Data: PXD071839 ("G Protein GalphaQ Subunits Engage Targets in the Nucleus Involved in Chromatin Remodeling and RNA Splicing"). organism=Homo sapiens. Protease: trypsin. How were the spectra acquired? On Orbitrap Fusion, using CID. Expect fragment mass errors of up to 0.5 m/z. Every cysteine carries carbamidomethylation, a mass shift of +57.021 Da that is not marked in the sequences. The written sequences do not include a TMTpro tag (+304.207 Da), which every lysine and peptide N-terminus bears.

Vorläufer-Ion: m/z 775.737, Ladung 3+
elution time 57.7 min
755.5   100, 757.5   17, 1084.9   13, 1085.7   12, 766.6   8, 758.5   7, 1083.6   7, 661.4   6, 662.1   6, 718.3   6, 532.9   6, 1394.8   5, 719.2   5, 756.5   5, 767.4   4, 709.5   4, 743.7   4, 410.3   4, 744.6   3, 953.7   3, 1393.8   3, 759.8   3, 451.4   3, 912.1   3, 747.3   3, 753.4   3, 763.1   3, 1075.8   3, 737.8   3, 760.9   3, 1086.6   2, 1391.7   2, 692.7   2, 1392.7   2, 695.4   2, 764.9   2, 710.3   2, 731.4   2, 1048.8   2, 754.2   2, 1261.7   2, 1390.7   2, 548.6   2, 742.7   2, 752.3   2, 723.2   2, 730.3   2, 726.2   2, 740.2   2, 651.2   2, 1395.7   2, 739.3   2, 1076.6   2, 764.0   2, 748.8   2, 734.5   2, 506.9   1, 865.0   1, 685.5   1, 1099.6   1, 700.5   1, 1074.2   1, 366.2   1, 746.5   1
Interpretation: DSNLHSSTDKEQAER - 90%
Modified residues: only the fixed ones
Formula: C83[13C]14H159N25[15N]4O36
Bond coverage: 3 of 14
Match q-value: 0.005
From protein: MAP7 domain-containing protein 3 (MAP7D3, Q8IWC1)
Location: 228-242
Species: Homo sapiens
Precursor neutral mass: 2324.189 Da
Marked peaks: 532.9 -> y6^2; 912.1 -> b11^2; 953.7 -> y14^2